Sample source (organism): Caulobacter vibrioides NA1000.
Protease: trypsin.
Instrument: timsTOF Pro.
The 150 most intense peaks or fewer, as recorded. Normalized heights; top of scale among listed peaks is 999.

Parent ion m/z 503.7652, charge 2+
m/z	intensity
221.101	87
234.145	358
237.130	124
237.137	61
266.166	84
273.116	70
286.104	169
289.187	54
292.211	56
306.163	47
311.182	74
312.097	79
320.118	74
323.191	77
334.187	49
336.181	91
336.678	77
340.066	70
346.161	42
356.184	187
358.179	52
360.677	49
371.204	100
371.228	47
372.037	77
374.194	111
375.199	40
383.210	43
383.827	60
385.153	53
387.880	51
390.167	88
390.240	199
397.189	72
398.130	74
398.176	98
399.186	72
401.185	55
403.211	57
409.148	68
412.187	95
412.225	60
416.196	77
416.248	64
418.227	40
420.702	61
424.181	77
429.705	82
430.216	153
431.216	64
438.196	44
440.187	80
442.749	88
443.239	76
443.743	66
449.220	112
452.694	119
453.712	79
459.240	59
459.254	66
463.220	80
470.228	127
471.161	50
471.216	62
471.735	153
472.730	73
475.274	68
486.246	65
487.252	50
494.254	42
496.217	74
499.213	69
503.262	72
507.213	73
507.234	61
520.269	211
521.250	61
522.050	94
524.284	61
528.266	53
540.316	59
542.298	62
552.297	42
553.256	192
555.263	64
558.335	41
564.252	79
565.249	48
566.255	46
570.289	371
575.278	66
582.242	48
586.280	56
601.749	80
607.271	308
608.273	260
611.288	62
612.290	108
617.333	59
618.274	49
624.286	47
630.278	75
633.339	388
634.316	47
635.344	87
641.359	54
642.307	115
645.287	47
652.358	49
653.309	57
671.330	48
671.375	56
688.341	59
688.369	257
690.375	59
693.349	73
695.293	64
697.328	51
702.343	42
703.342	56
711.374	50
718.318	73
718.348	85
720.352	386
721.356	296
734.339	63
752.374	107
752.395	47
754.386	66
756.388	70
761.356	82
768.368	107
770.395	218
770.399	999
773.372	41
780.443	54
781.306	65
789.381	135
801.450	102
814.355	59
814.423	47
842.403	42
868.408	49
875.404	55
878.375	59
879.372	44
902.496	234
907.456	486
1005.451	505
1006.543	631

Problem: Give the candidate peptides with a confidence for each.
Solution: VHHLAC(+57.02)AAK, confident

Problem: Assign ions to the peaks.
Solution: 289.19 (y3), 449.22 (y4), 633.34 (y6), 770.40 (y7), 907.46 (y8), 237.14 (b2), 374.19 (b3), 718.35 (b6), 789.38 (b7), 356.18 (b3-H2O), 842.40 (b8-H2O), 416.20 (int. LAC(+57.02)A), 375.20 (b3 13C)

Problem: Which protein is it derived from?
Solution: FtsZ-localized protein C (fzlC, A0A0H3C3S1), residues 155 to 163.